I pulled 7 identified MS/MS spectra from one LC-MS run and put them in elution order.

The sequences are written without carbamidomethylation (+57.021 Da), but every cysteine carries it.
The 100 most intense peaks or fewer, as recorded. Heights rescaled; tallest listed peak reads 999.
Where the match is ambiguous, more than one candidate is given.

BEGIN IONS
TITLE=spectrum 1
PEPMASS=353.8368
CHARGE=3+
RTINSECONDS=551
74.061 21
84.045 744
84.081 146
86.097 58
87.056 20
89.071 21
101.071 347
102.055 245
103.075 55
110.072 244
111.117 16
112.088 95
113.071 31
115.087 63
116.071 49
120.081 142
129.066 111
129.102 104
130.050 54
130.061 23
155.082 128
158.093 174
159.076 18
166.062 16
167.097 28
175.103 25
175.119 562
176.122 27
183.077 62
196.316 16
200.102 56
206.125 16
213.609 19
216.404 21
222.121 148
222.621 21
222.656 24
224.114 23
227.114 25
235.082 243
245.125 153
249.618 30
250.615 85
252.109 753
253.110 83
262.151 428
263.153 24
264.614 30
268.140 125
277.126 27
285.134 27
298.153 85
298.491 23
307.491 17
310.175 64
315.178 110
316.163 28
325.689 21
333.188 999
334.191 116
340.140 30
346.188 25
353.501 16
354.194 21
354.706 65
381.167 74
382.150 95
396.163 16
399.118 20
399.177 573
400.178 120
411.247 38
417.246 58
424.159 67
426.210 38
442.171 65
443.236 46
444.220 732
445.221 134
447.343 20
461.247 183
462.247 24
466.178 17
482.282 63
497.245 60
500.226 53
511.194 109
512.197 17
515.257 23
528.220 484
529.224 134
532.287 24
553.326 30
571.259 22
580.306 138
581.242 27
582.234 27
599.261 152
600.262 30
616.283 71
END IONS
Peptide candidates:
#1 NHFEAQASR (0.99)
Chemical formula: C44H66N16O15; Calculated monoisotopic mass: 1058.4894 Da; Explained intensity: 79%; Backbone bonds with an ion: 7 of 8
Peak labels: [(84.045, "immonium E-H2O"), (87.056, "a1"), (101.071, "immonium Q"), (102.055, "immonium E"), (110.072, "immonium H"), (112.088, "immonium R-NH3"), (120.081, "immonium F"), (158.093, "y1-NH3"), (159.076, "int. AS"), (167.097, "y3++"), (175.119, "y1"), (176.122, "y1 M+1"), (200.102, "int. AQ"), (222.121, "y4-H2O++"), (222.621, "y4-H2O++ M+1"), (224.114, "a2"), (235.082, "b2-NH3"), (245.125, "y2-NH3"), (252.109, "b2"), (253.110, "b2 M+1"), (262.151, "y2"), (263.153, "y2 M+1"), (264.614, "b4++"), (285.134, "int. HF"), (315.178, "y3-H2O"), (316.163, "y3-NH3"), (333.188, "y3"), (334.191, "y3 M+1"), (381.167, "b3-H2O"), (382.150, "b3-NH3"), (399.177, "b3"), (400.178, "b3 M+1"), (443.236, "y4-H2O"), (444.220, "y4-NH3"), (445.221, "y4-NH3 M+1"), (461.247, "y4"), (462.247, "y4 M+1"), (500.226, "a4"), (511.194, "b4-NH3"), (512.197, "b4-NH3 M+1"), (515.257, "y5-NH3"), (528.220, "b4"), (529.224, "b4 M+1"), (532.287, "y5"), (571.259, "a5"), (581.242, "b5-H2O"), (582.234, "b5-NH3"), (599.261, "b5"), (600.262, "b5 M+1")]

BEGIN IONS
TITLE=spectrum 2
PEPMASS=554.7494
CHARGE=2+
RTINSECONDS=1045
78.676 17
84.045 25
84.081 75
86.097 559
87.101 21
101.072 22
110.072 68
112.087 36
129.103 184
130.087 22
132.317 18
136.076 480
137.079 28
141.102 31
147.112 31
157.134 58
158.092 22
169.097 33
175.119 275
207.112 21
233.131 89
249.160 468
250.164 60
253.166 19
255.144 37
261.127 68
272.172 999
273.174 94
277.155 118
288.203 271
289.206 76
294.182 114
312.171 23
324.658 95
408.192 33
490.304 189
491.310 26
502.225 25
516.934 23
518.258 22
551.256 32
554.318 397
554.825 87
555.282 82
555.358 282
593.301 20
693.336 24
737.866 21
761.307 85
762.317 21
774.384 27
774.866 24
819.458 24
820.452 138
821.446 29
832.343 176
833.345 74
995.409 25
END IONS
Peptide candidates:
#1 IYAGSDDDPR (0.99)
Chemical formula: C46H69N13O19; Calculated monoisotopic mass: 1107.4833 Da; Explained intensity: 56%; Backbone bonds with an ion: 6 of 9
Peak labels: [(86.097, "immonium L/I"), (87.101, "immonium L/I M+1"), (112.087, "immonium R-NH3"), (136.076, "immonium Y"), (137.079, "immonium Y M+1"), (158.092, "y1-NH3"), (175.119, "y1"), (249.160, "a2"), (250.164, "a2 M+1"), (255.144, "y2-NH3"), (272.172, "y2"), (273.174, "y2 M+1"), (277.155, "b2"), (502.225, "y4"), (761.307, "y7"), (762.317, "y7 M+1"), (832.343, "y8"), (833.345, "y8 M+1"), (995.409, "y9")]

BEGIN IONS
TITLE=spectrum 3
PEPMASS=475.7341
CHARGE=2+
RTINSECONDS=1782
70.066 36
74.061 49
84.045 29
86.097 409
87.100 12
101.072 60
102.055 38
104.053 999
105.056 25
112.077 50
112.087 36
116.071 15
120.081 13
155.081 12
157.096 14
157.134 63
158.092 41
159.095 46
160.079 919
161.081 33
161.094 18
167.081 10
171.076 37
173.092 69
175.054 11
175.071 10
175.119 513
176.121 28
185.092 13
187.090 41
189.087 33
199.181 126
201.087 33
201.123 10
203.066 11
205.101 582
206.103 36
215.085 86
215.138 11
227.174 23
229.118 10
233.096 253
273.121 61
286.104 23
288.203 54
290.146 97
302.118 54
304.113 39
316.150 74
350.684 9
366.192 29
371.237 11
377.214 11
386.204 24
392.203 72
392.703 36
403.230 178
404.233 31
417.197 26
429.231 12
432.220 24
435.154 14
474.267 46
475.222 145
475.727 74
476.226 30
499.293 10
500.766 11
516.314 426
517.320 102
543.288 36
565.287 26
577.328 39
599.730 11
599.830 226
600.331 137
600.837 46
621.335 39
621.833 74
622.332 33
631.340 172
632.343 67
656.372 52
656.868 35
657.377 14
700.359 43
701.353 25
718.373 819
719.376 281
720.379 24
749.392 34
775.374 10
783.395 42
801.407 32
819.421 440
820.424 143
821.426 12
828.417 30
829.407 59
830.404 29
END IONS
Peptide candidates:
#1 MTSDLIDR (0.99)
Chemical formula: C38H67N11O15S; Calculated monoisotopic mass: 949.4539 Da; Explained intensity: 68%; Backbone bonds with an ion: 7 of 7
Peak labels: [(74.061, "immonium T"), (86.097, "immonium L/I"), (87.100, "immonium L/I M+1"), (104.053, "immonium M"), (105.056, "immonium M M+1"), (112.087, "immonium R-NH3"), (158.092, "y1-NH3"), (161.094, "int. TS-CO"), (171.076, "int. TS-H2O"), (175.071, "int. SD-CO"), (175.119, "y1"), (176.121, "y1 M+1"), (189.087, "int. TS"), (199.181, "int. LI-CO"), (201.123, "int. DL-CO"), (203.066, "int. SD"), (205.101, "a2"), (206.103, "a2 M+1"), (215.085, "b2-H2O"), (227.174, "int. LI"), (229.118, "int. DL"), (233.096, "b2"), (273.121, "y2-NH3"), (286.104, "int. TSD-H2O"), (290.146, "y2"), (302.118, "b3-H2O"), (304.113, "int. TSD"), (316.150, "int. SDL"), (350.684, "y6-H2O++"), (386.204, "y3-NH3"), (403.230, "y3"), (404.233, "y3 M+1"), (417.197, "int. TSDL"), (429.231, "int. SDLI"), (435.154, "b4"), (499.293, "y4-NH3"), (516.314, "y4"), (517.320, "y4 M+1"), (631.340, "y5"), (632.343, "y5 M+1"), (700.359, "y6-H2O"), (701.353, "y6-NH3"), (718.373, "y6"), (719.376, "y6 M+1"), (720.379, "y6 M+2"), (801.407, "y7-H2O"), (819.421, "y7"), (820.424, "y7 M+1"), (821.426, "y7 M+2")]

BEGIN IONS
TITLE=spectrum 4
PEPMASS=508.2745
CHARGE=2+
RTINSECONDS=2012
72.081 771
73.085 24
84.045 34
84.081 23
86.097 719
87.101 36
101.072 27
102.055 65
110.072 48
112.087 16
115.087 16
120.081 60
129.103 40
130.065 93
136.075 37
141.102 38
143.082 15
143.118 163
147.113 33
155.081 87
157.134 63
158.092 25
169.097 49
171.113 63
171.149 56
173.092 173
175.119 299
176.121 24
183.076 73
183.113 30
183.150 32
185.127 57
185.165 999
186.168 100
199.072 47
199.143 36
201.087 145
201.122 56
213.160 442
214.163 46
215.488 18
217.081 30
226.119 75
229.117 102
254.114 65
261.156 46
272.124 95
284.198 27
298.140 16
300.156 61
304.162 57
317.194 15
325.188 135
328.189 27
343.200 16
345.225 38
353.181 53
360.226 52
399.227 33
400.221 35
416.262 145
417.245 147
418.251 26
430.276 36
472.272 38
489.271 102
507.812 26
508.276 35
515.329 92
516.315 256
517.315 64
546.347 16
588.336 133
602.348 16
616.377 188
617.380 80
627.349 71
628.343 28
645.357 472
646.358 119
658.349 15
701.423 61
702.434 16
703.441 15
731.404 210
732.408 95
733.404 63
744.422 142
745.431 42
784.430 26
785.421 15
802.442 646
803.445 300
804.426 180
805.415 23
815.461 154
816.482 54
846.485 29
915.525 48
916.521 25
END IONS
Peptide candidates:
#1 EAAVEVLER (0.99)
Chemical formula: C43H74N12O16; Calculated monoisotopic mass: 1014.5346 Da; Explained intensity: 46%; Backbone bonds with an ion: 7 of 8
Peak labels: [(72.081, "immonium V"), (73.085, "immonium V M+1"), (84.045, "immonium E-H2O"), (86.097, "immonium L/I"), (87.101, "immonium L/I M+1"), (102.055, "a1"), (112.087, "immonium R-NH3"), (115.087, "int. AA-CO"), (143.082, "int. AA"), (143.118, "int. AV-CO"), (158.092, "y1-NH3"), (171.113, "int. AV"), (173.092, "a2"), (175.119, "y1"), (176.121, "y1 M+1"), (183.076, "b2-H2O"), (201.087, "b2"), (201.122, "int. VE-CO"), (229.117, "int. VE"), (254.114, "b3-H2O"), (272.124, "b3"), (300.156, "int. AVE"), (304.162, "y2"), (328.189, "int. VEV"), (353.181, "b4-H2O"), (399.227, "y7-H2O++"), (400.221, "y3-NH3"), (417.245, "y3"), (418.251, "y3 M+1"), (508.276, "precursor++"), (516.315, "y4"), (517.315, "y4 M+1"), (627.349, "y5-H2O"), (645.357, "y5"), (646.358, "y5 M+1"), (744.422, "y6"), (745.431, "y6 M+1"), (815.461, "y7")]
Probably mixed in: VLADTVAAVR, 2+, precursor 507.80. Ions: b2 213.160, b3 284.198, y3 345.225, y4 416.262, y5 515.329, y6 616.377, y7 731.404, y8 802.442, y9 915.525

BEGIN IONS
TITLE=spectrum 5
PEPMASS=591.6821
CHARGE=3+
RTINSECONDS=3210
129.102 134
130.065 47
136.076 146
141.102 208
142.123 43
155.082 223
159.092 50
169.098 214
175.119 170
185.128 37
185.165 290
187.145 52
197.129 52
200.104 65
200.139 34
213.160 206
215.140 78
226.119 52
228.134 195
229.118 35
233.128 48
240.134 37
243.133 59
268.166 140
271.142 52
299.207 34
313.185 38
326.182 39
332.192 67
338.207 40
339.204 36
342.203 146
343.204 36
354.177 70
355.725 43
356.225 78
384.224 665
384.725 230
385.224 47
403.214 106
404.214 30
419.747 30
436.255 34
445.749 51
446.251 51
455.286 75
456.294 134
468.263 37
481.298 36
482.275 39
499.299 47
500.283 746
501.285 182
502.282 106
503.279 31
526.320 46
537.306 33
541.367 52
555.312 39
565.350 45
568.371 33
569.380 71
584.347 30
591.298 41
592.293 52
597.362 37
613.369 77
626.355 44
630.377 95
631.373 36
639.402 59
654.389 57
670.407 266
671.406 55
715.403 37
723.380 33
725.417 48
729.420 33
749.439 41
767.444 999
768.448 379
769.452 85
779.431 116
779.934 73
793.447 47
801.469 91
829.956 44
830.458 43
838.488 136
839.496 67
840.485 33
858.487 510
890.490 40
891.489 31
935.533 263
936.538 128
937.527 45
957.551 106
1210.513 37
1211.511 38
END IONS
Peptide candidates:
#1 LVELLAAGAPAPGLPAGGAK (0.99)
Chemical formula: C81H137N21O23; Calculated monoisotopic mass: 1772.0196 Da; Explained intensity: 59%; Backbone bonds with an ion: 11 of 19
Peak labels: [(129.102, "y1-H2O"), (141.102, "int. AP-CO"), (155.082, "int. PG"), (169.098, "int. AP"), (185.128, "int. LA"), (185.165, "a2"), (200.104, "int. AAG"), (200.139, "y2-H2O"), (213.160, "b2"), (215.140, "int. EL-CO"), (226.119, "int. GAP"), (229.118, "int. VE"), (240.134, "int. APA"), (243.133, "int. EL"), (268.166, "int. PGL"), (271.142, "int. AAGA"), (313.185, "int. LAAG"), (332.192, "y4"), (339.204, "int. APGL"), (342.203, "b3"), (343.204, "b3 M+1"), (354.177, "int. PAGGA"), (384.224, "y9++"), (384.725, "y9++ M+1"), (385.224, "y9++ M+2"), (419.747, "y10++"), (436.255, "int. PAPGL"), (455.286, "b4"), (468.263, "y11++"), (500.283, "y6"), (501.285, "y6 M+1"), (568.371, "b5"), (613.369, "y7"), (639.402, "b6"), (767.444, "y9"), (768.448, "y9 M+1"), (769.452, "y9 M+2"), (935.533, "y11"), (936.538, "y11 M+1")]

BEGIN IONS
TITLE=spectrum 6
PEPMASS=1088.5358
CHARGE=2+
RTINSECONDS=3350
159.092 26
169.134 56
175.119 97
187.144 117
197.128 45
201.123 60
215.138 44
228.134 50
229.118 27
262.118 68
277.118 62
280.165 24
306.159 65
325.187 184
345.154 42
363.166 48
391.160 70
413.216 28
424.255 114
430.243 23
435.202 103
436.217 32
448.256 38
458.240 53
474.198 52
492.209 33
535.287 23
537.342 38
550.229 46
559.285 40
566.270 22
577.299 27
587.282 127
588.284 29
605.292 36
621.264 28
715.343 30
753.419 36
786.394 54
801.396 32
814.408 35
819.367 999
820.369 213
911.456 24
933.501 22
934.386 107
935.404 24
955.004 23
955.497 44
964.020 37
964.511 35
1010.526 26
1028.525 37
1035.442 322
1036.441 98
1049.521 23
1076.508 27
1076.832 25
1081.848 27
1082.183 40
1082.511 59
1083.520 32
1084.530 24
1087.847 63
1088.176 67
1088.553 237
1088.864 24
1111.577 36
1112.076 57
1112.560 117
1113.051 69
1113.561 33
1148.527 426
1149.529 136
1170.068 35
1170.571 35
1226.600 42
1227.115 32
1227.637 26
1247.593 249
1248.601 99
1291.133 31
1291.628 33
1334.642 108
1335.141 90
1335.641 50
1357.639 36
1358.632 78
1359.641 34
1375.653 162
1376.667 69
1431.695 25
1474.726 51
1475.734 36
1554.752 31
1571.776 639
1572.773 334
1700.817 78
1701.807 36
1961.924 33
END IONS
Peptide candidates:
#1 TIGGFEPVQVITDPTADEMR (0.99)
Chemical formula: C94H150N24O33S; Calculated monoisotopic mass: 2175.0518 Da; Explained intensity: 71%; Backbone bonds with an ion: 15 of 19
Peak labels: [(175.119, "y1"), (187.144, "a2"), (197.128, "b2-H2O"), (215.138, "b2"), (228.134, "int. VQ"), (262.118, "int. GGF"), (277.118, "int. FE"), (306.159, "y2"), (325.187, "int. PVQ"), (391.160, "int. GGFE"), (424.255, "int. PVQV"), (435.202, "y3"), (458.240, "b5-H2O"), (537.342, "int. PVQVI"), (550.229, "y4"), (577.299, "a6"), (587.282, "b6-H2O"), (588.284, "b6-H2O M+1"), (605.292, "b6"), (621.264, "y5"), (786.394, "y14++"), (819.367, "y7"), (820.369, "y7 M+1"), (911.456, "b9-H2O"), (934.386, "y8"), (1010.526, "b10-H2O"), (1035.442, "y9"), (1036.441, "y9 M+1"), (1148.527, "y10"), (1149.529, "y10 M+1"), (1247.593, "y11"), (1248.601, "y11 M+1"), (1357.639, "y12-H2O"), (1358.632, "y12-NH3"), (1359.641, "y12-NH3 M+1"), (1375.653, "y12"), (1376.667, "y12 M+1"), (1474.726, "y13"), (1475.734, "y13 M+1"), (1554.752, "y14-NH3"), (1571.776, "y14"), (1572.773, "y14 M+1"), (1700.817, "y15"), (1701.807, "y15 M+1"), (1961.924, "y18")]

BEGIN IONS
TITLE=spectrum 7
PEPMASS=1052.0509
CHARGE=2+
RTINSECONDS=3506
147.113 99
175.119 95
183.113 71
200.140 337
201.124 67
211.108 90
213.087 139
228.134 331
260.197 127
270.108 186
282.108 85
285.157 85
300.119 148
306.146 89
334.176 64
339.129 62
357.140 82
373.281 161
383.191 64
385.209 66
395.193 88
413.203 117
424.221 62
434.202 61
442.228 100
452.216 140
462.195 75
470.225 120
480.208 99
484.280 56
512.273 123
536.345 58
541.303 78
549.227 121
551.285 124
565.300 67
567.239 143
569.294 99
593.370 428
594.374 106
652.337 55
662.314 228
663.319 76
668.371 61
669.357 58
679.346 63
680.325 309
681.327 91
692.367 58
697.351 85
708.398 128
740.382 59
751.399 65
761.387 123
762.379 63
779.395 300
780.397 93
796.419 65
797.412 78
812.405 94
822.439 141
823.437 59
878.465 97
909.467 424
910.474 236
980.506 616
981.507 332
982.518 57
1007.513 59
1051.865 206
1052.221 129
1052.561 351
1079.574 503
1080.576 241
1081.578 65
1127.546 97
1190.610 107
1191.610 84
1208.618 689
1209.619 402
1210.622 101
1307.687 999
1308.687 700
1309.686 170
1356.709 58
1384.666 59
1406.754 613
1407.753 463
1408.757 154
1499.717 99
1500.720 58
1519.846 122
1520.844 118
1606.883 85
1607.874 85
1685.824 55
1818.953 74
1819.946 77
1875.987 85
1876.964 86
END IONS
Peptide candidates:
#1 NLGPDSLVVEVASNDGYLLK (0.99)
Chemical formula: C93H151N23O32; Calculated monoisotopic mass: 2102.0895 Da; Explained intensity: 77%; Backbone bonds with an ion: 17 of 19
Peak labels: [(147.113, "y1"), (183.113, "int. SL-H2O"), (200.140, "a2"), (201.124, "int. SL"), (211.108, "b2-NH3"), (213.087, "int. PD"), (228.134, "b2"), (260.197, "y2"), (270.108, "int. GPD"), (282.108, "int. PDS-H2O"), (285.157, "b3"), (300.119, "int. PDS"), (334.176, "int. GYL"), (357.140, "int. GPDS"), (373.281, "y3"), (383.191, "int. LGPD"), (413.203, "int. PDSL"), (480.208, "b5-NH3"), (512.273, "int. PDSLV"), (536.345, "y4"), (567.239, "b6-NH3"), (593.370, "y5"), (594.374, "y5 M+1"), (669.357, "a7"), (679.346, "b7-H2O"), (680.325, "b7-NH3"), (681.327, "b7-NH3 M+1"), (697.351, "b7"), (708.398, "y6"), (779.395, "b8-NH3"), (780.397, "b8-NH3 M+1"), (796.419, "b8"), (822.439, "y7"), (823.437, "y7 M+1"), (878.465, "b9-NH3"), (909.467, "y8"), (910.474, "y8 M+1"), (980.506, "y9"), (981.507, "y9 M+1"), (982.518, "y9 M+2"), (1007.513, "b10-NH3"), (1079.574, "y10"), (1080.576, "y10 M+1"), (1081.578, "y10 M+2"), (1190.610, "y11-H2O"), (1191.610, "y11-H2O M+1"), (1208.618, "y11"), (1209.619, "y11 M+1"), (1210.622, "y11 M+2"), (1307.687, "y12"), (1308.687, "y12 M+1"), (1309.686, "y12 M+2"), (1406.754, "y13"), (1407.753, "y13 M+1"), (1408.757, "y13 M+2"), (1519.846, "y14"), (1520.844, "y14 M+1"), (1606.883, "y15"), (1607.874, "y15 M+1"), (1818.953, "y17"), (1819.946, "y17 M+1"), (1875.987, "y18")]

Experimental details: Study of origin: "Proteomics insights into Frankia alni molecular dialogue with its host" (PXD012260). The biological material was derived from Frankia alni ACN14a. Sample conditions: strain: ACN14a. The proteins had been digested by trypsin. Run on Q Exactive.